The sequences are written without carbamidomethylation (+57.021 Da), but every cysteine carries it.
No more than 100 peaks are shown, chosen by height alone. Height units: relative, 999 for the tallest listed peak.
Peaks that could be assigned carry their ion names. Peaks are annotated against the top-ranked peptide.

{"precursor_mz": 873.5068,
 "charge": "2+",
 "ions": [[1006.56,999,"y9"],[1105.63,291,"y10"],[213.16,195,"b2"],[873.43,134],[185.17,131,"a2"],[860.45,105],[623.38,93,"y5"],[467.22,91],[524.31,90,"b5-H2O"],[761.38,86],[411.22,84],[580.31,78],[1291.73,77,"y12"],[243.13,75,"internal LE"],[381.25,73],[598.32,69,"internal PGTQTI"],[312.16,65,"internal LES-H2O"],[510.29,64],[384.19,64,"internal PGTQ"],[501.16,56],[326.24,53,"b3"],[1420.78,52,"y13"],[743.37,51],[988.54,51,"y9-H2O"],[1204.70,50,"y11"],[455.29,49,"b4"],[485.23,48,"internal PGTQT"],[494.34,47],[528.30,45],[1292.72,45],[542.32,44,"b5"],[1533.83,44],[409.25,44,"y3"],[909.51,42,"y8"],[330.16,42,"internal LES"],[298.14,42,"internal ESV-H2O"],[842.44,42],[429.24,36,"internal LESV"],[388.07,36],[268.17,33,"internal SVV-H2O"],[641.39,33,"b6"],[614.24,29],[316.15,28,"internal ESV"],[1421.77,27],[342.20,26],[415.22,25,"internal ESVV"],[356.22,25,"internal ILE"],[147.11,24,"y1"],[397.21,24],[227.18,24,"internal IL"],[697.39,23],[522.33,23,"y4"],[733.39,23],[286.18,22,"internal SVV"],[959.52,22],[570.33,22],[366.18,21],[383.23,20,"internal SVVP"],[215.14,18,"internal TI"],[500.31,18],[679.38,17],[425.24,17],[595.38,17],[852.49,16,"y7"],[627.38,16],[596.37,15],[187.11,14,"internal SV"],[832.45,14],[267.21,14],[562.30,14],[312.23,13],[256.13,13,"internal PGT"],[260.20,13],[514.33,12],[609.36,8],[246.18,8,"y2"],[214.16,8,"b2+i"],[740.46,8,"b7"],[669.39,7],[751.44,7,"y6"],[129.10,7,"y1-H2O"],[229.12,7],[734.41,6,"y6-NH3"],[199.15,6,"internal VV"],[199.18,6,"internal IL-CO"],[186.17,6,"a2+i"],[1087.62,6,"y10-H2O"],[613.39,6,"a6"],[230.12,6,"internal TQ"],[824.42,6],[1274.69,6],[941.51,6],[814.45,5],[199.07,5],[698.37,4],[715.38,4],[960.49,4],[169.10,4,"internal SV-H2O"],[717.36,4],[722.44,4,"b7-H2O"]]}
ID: VILESVVPGTQTIYVK
Match probability: 0.99
Could also be: none
Modifications: none | Monoisotopic mass: 1744.9975 Da | Mass error: +0.9 ppm | Matched intensity: 67% | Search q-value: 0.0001 | Measured neutral mass: 1744.999 Da | Residues whose order the peaks leave open: V1-I2

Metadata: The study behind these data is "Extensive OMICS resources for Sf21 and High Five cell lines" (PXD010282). The study's record names Spodoptera frugiperda and Trichoplusia ni. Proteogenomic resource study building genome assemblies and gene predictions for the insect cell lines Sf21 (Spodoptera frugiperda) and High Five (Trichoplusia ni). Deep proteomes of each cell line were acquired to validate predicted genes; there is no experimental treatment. Experimental condition: strain: High Five; material: cells; extract: tryptic peptides, high pH reversed-phase prefractionated; method: MaxQuant Andromeda peak list, HCD FTMS. The proteins had been digested by trypsin. Multiply charged fragments may be listed at their singly charged m/z, since the data were charge-deconvoluted.